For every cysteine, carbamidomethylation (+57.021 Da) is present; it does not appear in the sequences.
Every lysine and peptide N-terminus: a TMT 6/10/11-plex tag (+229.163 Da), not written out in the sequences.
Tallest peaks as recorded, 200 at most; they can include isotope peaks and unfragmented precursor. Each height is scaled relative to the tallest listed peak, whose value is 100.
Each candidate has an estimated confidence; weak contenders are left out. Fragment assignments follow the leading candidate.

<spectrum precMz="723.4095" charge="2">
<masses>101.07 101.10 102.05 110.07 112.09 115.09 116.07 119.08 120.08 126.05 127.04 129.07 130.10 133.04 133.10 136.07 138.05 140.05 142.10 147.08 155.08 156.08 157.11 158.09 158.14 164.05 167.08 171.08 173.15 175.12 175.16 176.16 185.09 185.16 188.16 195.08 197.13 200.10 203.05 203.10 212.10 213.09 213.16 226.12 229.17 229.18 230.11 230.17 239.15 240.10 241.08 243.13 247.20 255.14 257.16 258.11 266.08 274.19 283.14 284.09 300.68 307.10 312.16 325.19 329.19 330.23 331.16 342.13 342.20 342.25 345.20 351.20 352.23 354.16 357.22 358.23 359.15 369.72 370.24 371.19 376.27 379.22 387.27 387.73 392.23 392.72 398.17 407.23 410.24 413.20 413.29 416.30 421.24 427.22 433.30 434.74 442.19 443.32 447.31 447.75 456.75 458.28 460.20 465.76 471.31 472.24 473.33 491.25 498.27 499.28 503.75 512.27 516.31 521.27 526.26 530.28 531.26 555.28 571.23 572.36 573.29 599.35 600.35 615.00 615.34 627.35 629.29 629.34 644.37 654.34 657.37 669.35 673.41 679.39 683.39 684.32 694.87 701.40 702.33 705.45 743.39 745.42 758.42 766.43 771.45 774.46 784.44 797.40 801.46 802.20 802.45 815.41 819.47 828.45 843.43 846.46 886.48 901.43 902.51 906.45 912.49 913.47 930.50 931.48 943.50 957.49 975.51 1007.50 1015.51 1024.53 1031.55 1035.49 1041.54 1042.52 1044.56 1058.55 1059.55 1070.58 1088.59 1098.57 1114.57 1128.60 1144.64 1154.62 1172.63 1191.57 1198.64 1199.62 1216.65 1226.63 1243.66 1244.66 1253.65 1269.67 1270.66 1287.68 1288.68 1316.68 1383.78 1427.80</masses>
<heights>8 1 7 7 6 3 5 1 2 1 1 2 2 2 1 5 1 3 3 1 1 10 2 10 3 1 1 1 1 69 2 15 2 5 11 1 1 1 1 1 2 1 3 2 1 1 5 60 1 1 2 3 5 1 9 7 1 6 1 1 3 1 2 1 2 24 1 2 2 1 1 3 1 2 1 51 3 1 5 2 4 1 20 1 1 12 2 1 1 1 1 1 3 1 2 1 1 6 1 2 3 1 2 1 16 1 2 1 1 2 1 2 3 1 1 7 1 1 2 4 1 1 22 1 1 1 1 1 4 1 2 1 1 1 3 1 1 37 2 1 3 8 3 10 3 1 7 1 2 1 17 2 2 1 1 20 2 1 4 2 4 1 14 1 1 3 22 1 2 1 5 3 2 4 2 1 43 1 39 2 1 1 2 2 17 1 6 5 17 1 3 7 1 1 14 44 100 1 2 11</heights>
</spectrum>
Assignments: 175.12 y1+ | 274.19 y2+ | 387.27 y3+ | 516.31 y4+ | 644.37 y5+ | 745.42 y6+ | 846.46 y7+ | 975.51 y8+ | 1088.59 y9+ | 358.23 b1+ | 471.31 b2+ | 600.35 b3+ | 701.40 b4+ | 802.45 b5+ | 930.50 b6+ | 1059.55 b7+ | 1172.63 b8+ | 157.11 y1-H2O+ | 158.09 y1-NH3+ | 257.16 y2-NH3+ | 370.24 y3-NH3+ | 499.28 y4-NH3+ | 627.35 y5-NH3+ | 828.45 y7-H2O+ | 957.49 y8-H2O+ | 1070.58 y9-H2O+ | 683.39 b4-H2O+ | 784.44 b5-H2O+ | 912.49 b6-H2O+ | 913.47 b6-NH3+ | 1041.54 b7-H2O+ | 1042.52 b7-NH3+ | 1154.62 b8-H2O+ | 330.23 a1+ | 443.32 a2+ | 572.36 a3+ | 673.41 a4+ | 774.46 a5+ | 902.51 a6+ | 1031.55 a7+ | 1144.64 a8+ | 185.09 TT-H2O internal | 185.16 LV-CO internal | 203.10 TT internal | 212.10 TQ-H2O internal | 213.16 LV internal | 230.11 TQ internal | 240.10 QE-H2O internal | 243.13 IE internal | 258.11 QE internal | 331.16 TTQ internal | 342.20 ELV internal | 359.15 TQE internal | 371.19 QEL internal | 460.20 ETTQ internal | 472.24 TQEL internal | 101.07 immonium Q | 102.05 immonium E | 112.09 immonium R-NH3 | 230.17 intact tag
Peptide: QIETTQELVR
Estimated confidence: confident
Mods: only the fixed ones
Precursor error: -3.0 ppm
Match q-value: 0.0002
Organism: Nematostella vectensis
Residues the ladder does not order: none

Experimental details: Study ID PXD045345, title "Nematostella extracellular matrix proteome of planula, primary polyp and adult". The biological material was derived from Nematostella vectensis. Sample details: material: decellularized mesoglea (extracellular matrix). Proteolysis: trypsin. Measured on Q Exactive.